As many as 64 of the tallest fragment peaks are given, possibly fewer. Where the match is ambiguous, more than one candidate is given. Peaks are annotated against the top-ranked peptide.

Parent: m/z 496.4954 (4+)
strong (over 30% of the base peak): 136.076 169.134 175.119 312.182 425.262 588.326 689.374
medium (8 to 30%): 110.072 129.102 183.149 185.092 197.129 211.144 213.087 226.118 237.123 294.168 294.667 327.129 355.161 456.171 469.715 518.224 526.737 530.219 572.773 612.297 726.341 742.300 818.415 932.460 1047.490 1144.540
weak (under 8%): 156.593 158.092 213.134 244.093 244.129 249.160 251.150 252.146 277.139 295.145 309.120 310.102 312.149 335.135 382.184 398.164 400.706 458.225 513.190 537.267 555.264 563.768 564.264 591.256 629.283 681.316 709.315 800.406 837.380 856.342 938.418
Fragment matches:
mz,ion
175.12,y1 +R
312.18,y2 +H
156.59,y2(2+)
425.26,y3 +L
213.13,y3(2+)
588.33,y4 +Y
294.67,y4(2+)
689.37,y5 +T
818.42,y6 +E
932.46,y7 +N
1047.49,y8 +D
1144.54,y9 +P
572.77,y9(2+)
382.18,y9(3+)
837.38,y14(2+)
211.14,b2 +LP
158.09,y1-NH3
294.17,y2-H2O
800.41,y6-H2O
400.71,y6-H2O(2+)
458.23,y7-NH3(2+)
563.77,y9-H2O(2+)
564.26,y9-NH3(2+)
183.15,a2
169.13,internal PV-CO
185.09,internal PD-CO
197.13,internal PV
213.09,internal PD
244.09,internal NE
244.13,internal DK
251.15,internal LH
327.13,internal NPD
456.17,internal PDNE
612.30,internal PVDKDG
110.07,imm(H)
136.08,imm(Y)
Candidate peptides:
1. LPVDKDGNPDNETYLHR | secure
Mods: none
Chemical formula: C85H131N25O30
Monoisotopic mass: 1981.9494 Da
Precursor mass error: +1.6 ppm
Explained intensity: 77%
Bonds covered: 11 of 16
Observed mass: 1981.952 Da

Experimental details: The sample was sourced from Homo sapiens. The method of fragmentation was HCD.